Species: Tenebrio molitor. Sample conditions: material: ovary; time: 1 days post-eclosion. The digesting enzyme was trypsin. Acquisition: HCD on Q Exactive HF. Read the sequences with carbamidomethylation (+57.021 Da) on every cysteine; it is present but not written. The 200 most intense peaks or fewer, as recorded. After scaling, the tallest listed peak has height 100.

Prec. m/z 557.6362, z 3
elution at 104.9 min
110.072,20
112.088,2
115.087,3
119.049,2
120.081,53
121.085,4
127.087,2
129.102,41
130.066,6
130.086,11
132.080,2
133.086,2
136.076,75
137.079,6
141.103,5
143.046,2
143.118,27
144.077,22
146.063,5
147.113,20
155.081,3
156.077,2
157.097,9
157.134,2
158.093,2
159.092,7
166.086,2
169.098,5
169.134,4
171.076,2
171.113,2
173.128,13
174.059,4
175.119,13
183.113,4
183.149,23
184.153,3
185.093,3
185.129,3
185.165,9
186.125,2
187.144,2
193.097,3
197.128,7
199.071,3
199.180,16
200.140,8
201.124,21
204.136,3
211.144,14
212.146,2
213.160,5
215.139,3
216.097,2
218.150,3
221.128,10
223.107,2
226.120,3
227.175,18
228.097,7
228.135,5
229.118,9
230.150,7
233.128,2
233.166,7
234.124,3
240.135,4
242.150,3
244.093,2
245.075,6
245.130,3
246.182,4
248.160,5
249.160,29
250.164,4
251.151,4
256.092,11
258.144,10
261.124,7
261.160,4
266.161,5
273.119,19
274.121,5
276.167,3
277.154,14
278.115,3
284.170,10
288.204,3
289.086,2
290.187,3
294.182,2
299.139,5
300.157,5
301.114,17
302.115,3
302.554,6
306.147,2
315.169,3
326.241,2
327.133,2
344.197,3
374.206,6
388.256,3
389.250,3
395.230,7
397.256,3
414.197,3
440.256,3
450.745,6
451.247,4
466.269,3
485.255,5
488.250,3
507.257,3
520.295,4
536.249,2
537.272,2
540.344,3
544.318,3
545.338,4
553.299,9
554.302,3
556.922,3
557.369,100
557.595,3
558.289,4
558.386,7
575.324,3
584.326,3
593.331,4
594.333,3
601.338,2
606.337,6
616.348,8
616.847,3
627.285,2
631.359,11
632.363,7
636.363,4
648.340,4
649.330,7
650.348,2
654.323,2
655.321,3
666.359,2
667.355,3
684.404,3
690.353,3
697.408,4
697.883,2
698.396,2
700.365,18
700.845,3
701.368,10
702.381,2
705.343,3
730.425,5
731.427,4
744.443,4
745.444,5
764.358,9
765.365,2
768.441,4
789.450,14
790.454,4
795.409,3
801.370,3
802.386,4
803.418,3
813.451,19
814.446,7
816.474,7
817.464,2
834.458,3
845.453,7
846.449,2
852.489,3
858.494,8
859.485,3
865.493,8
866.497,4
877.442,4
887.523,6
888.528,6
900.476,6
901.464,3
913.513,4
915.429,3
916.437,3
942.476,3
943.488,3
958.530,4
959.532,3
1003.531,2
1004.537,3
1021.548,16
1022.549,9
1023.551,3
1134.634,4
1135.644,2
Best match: IYYPIYNISFLHK [99%]
Modifications: none
Elemental formula: C84H119N17O19
Precursor mass error: -0.0 ppm
Explained intensity: 29%
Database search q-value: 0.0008
Protein match: Cytochrome P450 monooxygenase (GEV33_007355, A0A8J6LIW8)
Location: 935-947
Organism: Tenebrio molitor
Neutral mass: 1669.887 Da
Residues the ladder does not order: I1-Y2, S9-F10
Matched peaks:
  147.11 y1
  284.17 y2
  397.26 y3
  631.36 y5
  744.44 y6
  858.49 y7
  1021.55 y8
  1134.63 y9
  616.35 y10++
  697.88 y11++
  277.15 b2
  537.27 b4
  129.10 y1-H2O
  130.09 y1-NH3
  266.16 y2-H2O
  1003.53 y8-H2O
  795.41 b6-H2O
  249.16 a2
  315.17 int NIS
  374.21 int YPI
  485.26 int SFLH
  488.25 int PIYN
  601.34 int PIYNI
  110.07 imm. H
  120.08 imm. F
  136.08 imm. Y
  121.09 imm. F 13C
  137.08 imm. Y 13C
  250.16 a2 13C
  616.85 y10++ 13C
  632.36 y5 13C
  1022.55 y8 13C
  1023.55 y8 13C2
  1135.64 y9 13C